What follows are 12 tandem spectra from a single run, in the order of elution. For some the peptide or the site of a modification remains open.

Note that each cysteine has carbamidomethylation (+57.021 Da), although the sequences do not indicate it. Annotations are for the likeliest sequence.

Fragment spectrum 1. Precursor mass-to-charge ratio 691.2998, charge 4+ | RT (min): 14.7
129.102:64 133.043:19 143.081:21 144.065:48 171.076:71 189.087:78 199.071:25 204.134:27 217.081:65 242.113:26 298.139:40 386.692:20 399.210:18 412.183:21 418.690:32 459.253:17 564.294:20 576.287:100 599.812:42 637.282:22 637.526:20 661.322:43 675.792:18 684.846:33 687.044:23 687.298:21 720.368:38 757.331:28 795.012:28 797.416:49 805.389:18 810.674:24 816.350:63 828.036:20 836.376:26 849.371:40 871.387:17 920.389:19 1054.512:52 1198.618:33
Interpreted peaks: 836.376: y6 | 418.690: y6 2+ | 871.387: y14 2+ | 816.350: y19 3+ | 849.371: y20 3+ | 637.282: y20 4+ | 217.081: b2 | 920.389: b15 2+ | 129.102: y1-H2O | 386.692: y6-CH4SO 2+ | 199.071: b2-H2O | 298.139: b3-H2O | 189.087: a2 | 687.044: precursor-NH3 4+ | 133.043: imm(C(cam)) | 687.298: precursor-NH3 4+ M+1
Leading candidate: DTVCQCKEGTFRNENSPEM[+15.9949]CRK
Probability: 0.60
Runners-up: none in contention
Observed mass: 2761.170 Da

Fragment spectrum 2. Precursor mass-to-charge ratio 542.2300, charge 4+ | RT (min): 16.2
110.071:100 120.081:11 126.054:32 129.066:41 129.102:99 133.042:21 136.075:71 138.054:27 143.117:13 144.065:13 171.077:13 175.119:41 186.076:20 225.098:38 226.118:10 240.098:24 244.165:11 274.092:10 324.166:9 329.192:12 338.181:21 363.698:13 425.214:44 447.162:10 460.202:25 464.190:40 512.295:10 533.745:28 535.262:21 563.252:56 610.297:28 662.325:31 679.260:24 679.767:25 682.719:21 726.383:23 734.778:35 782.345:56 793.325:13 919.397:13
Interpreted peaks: 175.119: y1 | 338.181: y2 | 425.214: y3 | 610.297: y5 | 782.345: y7 | 919.397: y8 | 460.202: y8 2+ | 679.260: y11 2+ | 793.325: y13 2+ | 535.262: y4-H2O | 734.778: y12-H2O 2+ | 240.098: b2-H2O | 464.190: b4-H2O | 563.252: b5-H2O | 662.325: b6-H2O | 225.098: int. SH | 324.166: int. SHV | 110.071: imm(H) | 133.042: imm(C(cam)) | 136.075: imm(Y) | 679.767: y11 2+ M+1
Leading candidate: EQSHVVQ[+0.9840]DCYHGDGQSYR
Probability: 0.85
Runners-up: none in contention
Modified residues: deamidation on Q7
Cleavages seen: 8 of 17
Protein's organism: Homo sapiens
Observed mass: 2164.891 Da

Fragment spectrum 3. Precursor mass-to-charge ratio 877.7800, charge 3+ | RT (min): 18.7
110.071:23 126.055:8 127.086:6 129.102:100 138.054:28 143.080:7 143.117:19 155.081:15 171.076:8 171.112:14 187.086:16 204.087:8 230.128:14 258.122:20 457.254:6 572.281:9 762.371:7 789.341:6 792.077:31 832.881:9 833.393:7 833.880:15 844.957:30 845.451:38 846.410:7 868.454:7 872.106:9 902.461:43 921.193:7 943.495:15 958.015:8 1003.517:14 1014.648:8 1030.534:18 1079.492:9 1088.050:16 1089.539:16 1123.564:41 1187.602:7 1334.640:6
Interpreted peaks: 902.461: y8 | 1003.517: y9 | 1334.640: y12 | 845.451: y16 2+ | 943.495: y18 2+ | 1030.534: y20 2+ | 1088.050: y21 2+ | 1123.564: y22 2+ | 1187.602: y23 2+ | 792.077: y23 3+ | 258.122: b2 | 457.254: b4 | 572.281: b5 | 129.102: y1-H2O | 230.128: a2 | 872.106: precursor-NH3 3+
Leading candidate: AWKADSSPVKAGVETTTPSKQSNNK
Probability: 0.90
Runners-up: none in contention
Modified residues: none
Cleavages seen: 9 of 24
Observed mass: 2630.318 Da

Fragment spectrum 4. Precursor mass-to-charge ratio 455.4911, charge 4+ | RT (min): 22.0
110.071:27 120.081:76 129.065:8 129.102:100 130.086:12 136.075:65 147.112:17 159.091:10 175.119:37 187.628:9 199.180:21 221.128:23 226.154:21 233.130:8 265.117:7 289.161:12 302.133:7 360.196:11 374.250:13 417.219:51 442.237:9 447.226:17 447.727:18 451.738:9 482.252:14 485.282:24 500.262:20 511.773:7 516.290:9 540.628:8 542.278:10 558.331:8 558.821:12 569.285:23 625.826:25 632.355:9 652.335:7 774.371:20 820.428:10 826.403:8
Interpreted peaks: 175.119: y1 | 289.161: y2 | 360.196: y3 | 417.219: y4 | 516.290: y5 | 774.371: y7 | 451.738: y8 2+ | 500.262: y9 2+ | 485.282: b4 | 632.355: b5 | 820.428: b7 | 652.335: b11 2+ | 542.278: y10-NH3 2+ | 120.081: imm(F)
Leading candidate: SRLQFSTPKEEVGANR
Probability: 0.99
Runners-up: none in contention
Modified residues: none
Cleavages seen: 10 of 15
Protein's organism: Homo sapiens
Observed mass: 1817.935 Da

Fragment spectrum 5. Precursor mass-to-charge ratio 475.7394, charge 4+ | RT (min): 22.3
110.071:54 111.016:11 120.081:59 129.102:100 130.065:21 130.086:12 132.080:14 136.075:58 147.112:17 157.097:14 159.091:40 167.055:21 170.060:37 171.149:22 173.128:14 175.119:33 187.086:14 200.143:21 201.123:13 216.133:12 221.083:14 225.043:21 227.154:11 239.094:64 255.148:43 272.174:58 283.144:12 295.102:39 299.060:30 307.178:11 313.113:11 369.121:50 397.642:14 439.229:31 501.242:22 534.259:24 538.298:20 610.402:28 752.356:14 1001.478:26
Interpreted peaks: 175.119: y1 | 439.229: y3 | 538.298: y4 | 1001.478: y8 | 501.242: y8 2+ | 752.356: y13 2+ | 534.259: y14 3+ | 272.174: a2 | 110.071: imm(H) | 136.075: imm(Y) | 159.091: imm(W)
Leading candidate: WLPSASKEPDNHVYTR
Probability: 0.90
Runners-up: none in contention
Modified residues: none
Cleavages seen: 6 of 15
Observed mass: 1898.928 Da

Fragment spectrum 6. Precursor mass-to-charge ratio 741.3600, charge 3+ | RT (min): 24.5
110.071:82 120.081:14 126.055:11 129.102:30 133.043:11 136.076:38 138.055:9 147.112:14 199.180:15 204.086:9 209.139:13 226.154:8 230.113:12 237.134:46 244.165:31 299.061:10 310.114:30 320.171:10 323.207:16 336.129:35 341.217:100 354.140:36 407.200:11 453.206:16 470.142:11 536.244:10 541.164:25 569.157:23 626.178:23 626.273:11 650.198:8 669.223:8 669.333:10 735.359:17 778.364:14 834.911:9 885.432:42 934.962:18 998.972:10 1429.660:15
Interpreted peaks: 147.112: y1 | 244.165: y2 | 341.217: y3 | 778.364: y13 2+ | 834.911: y14 2+ | 885.432: y15 2+ | 934.962: y16 2+ | 669.333: y17 3+ | 354.140: b3 | 453.206: b4 | 129.102: y1-H2O | 226.154: y2-H2O | 323.207: y3-H2O | 336.129: b3-H2O | 536.244: b5-H2O | 735.359: precursor-H2O 3+ | 209.139: int. HV-CO | 237.134: int. HV | 110.071: imm(H) | 120.081: imm(F) | 133.043: imm(C(cam))
Leading candidate: ESHVTLASPEETRCHFPPK
Probability: 0.90
Runners-up: none in contention
Modified residues: only the fixed ones
Cleavages seen: 8 of 18
Protein's organism: Homo sapiens
Observed mass: 2221.058 Da

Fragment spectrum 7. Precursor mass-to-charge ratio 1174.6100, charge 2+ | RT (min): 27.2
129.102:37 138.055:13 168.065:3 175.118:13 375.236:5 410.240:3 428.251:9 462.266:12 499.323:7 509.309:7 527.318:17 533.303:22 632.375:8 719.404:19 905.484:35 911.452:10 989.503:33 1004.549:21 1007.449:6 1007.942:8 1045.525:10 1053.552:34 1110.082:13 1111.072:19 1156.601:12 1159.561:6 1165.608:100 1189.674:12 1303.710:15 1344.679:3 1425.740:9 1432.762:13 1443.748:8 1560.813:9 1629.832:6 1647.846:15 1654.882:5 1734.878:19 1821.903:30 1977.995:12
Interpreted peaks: 175.118: y1 | 375.236: y3 | 462.266: y4 | 533.303: y5 | 632.375: y6 | 719.404: y7 | 905.484: y8 | 1004.549: y9 | 1189.674: y11 | 1303.710: y12 | 1432.762: y13 | 1560.813: y14 | 1647.846: y15 | 1734.878: y16 | 1821.903: y17 | 911.452: y17 2+ | 1977.995: y19 | 989.503: y19 2+ | 1053.552: y20 2+ | 1110.082: y21 2+ | 428.251: b4 | 527.318: b5 | 1045.525: b10 | 1159.561: b11 | 1344.679: b13 | 1443.748: b14 | 1629.832: b15 | 410.240: b4-H2O | 509.309: b5-H2O | 1425.740: b14-H2O | 499.323: a5 | 1165.608: precursor-H2O 2+
Leading candidate: ELKGVSSSQENGKVWSVASTVR
Probability: 0.99
Runners-up: none in contention
Modified residues: none
Cleavages seen: 19 of 21
Protein's organism: Homo sapiens
Observed mass: 2347.205 Da

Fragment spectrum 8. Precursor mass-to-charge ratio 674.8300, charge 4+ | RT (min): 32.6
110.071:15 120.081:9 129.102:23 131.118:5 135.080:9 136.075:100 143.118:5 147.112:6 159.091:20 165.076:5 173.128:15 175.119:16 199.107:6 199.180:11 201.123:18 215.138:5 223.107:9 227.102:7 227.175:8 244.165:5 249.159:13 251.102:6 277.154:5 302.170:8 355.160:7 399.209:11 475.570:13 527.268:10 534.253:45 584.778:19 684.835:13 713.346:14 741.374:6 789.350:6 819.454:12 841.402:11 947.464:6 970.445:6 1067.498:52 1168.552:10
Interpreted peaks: 175.119: y1 | 399.209: y3 | 841.402: b22 3+ | 789.350: b7-H2O | 302.170: int. SLT | 355.160: int. PEQ | 110.071: imm(H) | 136.075: imm(Y) | 159.091: imm(W)
Leading candidate: QSNN[+0.9840]KYAASSYLSLTPEQWKSHR
Probability: 0.20
Runners-up: QSN[+0.9840]NKYAASSYLSLTPEQWKSHR 0.20; QSNNKYAASSYLSLTPEQ[+0.9840]WKSHR 0.10; Q[+0.9840]SNNKYAASSYLSLTPEQWKSHR 0.05
Localization is not certain.
Observed mass: 2695.291 Da

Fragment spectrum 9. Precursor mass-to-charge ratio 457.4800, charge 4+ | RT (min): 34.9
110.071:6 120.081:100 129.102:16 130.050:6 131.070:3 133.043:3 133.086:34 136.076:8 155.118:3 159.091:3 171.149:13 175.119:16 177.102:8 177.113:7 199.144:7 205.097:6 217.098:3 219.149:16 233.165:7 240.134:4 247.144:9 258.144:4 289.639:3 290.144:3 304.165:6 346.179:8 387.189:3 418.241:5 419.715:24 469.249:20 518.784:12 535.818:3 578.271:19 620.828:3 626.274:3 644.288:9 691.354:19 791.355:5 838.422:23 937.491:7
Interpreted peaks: 175.119: y1 | 290.144: y2 | 418.241: y3 | 578.271: y4 | 289.639: y4 2+ | 691.354: y5 | 346.179: y5 2+ | 838.422: y6 | 419.715: y6 2+ | 937.491: y7 | 469.249: y7 2+ | 518.784: y8 2+ | 620.828: y10 2+ | 258.144: b2 | 387.189: b3 | 644.288: b6 | 791.355: b7 | 240.134: b2-H2O | 626.274: b6-H2O | 171.149: int. VV-CO | 177.102: int. GF-CO | 199.144: int. VV | 205.097: int. GF | 219.149: int. FV-CO | 247.144: int. FV | 304.165: int. GFV | 120.081: imm(F) | 133.043: imm(C(cam))
Leading candidate: KEEAEGFVVFLCKDR
Probability: 0.90
Runners-up: none in contention
Modified residues: only the fixed ones
Cleavages seen: 12 of 14
Protein's organism: Homo sapiens
Observed mass: 1825.891 Da

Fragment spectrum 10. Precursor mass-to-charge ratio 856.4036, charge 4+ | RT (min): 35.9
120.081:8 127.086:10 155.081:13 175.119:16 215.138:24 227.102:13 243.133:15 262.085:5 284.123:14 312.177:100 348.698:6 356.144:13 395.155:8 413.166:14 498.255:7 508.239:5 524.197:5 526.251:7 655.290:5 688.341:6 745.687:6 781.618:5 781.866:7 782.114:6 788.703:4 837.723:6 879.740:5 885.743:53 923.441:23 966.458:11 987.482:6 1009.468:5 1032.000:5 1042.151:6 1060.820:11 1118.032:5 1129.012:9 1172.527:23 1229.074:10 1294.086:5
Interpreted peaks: 175.119: y1 | 312.177: y2 | 348.698: y5 2+ | 1032.000: y16 2+ | 688.341: y16 3+ | 1118.032: y18 2+ | 745.687: y18 3+ | 788.703: y19 3+ | 837.723: y20 3+ | 885.743: y22 3+ | 923.441: y23 3+ | 966.458: y24 3+ | 1009.468: y25 3+ | 781.618: y26 4+ | 1060.820: y27 3+ | 243.133: b2 | 526.251: b5 | 655.290: b6 | 508.239: b5-H2O | 215.138: a2 | 498.255: a5 | 127.086: int. GP-CO | 155.081: int. GP | 227.102: int. PE | 262.085: int. CT | 284.123: int. EGP | 356.144: int. PEE | 413.166: int. EGPE | 120.081: imm(F) | 781.866: y26 4+ M+1 | 782.114: y26 4+ M+2
Leading candidate: LEGPEEISGFEGDTVSLQCTYREELRDHR
Probability: 0.90
Runners-up: none in contention
Modified residues: only the fixed ones
Cleavages seen: 13 of 28
Protein's organism: Homo sapiens
Observed mass: 3421.585 Da

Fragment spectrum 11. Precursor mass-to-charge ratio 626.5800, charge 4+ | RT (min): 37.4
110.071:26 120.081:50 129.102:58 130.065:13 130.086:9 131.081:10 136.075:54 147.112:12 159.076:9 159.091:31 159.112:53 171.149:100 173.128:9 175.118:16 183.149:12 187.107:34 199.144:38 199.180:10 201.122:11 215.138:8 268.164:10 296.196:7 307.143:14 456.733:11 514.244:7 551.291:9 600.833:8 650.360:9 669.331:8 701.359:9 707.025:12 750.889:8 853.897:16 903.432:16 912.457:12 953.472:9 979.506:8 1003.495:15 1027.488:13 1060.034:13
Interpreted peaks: 147.112: y1 | 307.143: y2 | 912.457: y7 | 456.733: y7 2+ | 1027.488: y8 | 514.244: y8 2+ | 853.897: y13 2+ | 903.432: y14 2+ | 1003.495: y16 2+ | 669.331: y16 3+ | 1060.034: y17 2+ | 707.025: y17 3+ | 199.144: b2 | 129.102: y1-H2O | 130.086: y1-NH3 | 268.164: b3-H2O | 171.149: a2 | 159.112: int. VS-CO | 173.128: int. TV-CO | 187.107: int. VS | 201.122: int. TV | 215.138: int. LT | 110.071: imm(H) | 136.075: imm(Y) | 159.091: imm(W)
Leading candidate: VVSVLTVVHQDWLN[+0.9840]GKEYKCK
Probability: 0.90
Runners-up: none in contention
Modified residues: deamidation on N14
Cleavages seen: 9 of 20
Protein's organism: Homo sapiens
Observed mass: 2502.291 Da

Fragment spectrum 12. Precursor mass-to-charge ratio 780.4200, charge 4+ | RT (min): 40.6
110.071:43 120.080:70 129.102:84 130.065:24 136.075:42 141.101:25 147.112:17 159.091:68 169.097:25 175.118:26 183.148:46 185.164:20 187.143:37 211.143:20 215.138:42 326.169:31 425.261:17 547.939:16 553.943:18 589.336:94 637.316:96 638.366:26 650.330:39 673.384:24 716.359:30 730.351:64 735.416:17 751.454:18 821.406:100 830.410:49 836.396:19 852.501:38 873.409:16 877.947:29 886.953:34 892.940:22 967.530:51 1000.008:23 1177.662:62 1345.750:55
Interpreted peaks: 175.118: y1 | 425.261: y3 | 638.366: y5 | 751.454: y6 | 852.501: y7 | 967.530: y8 | 1177.662: y10 | 589.336: y10 2+ | 1345.750: y12 | 673.384: y12 2+ | 169.097: b2 | 735.416: b7 | 637.316: b12 2+ | 730.351: b13 2+ | 830.410: b15 2+ | 553.943: b15 3+ | 886.953: b16 2+ | 821.406: b15-H2O 2+ | 877.947: b16-H2O 2+ | 141.101: a2 | 183.148: int. LP-CO | 187.143: int. TL-CO | 211.143: int. LP | 215.138: int. TL | 326.169: int. PLD | 110.071: imm(H) | 159.091: imm(W)
Leading candidate: APREPAIHSEGQWVTLPAPLDTINVHLR selected as M+1
Probability: 0.90
Runners-up: none in contention
Modified residues: none
Cleavages seen: 13 of 27
Protein's organism: Homo sapiens
Observed mass: 3117.651 Da (M+1 peak)

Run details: organism=Homo sapiens. Fragmentation | HCD.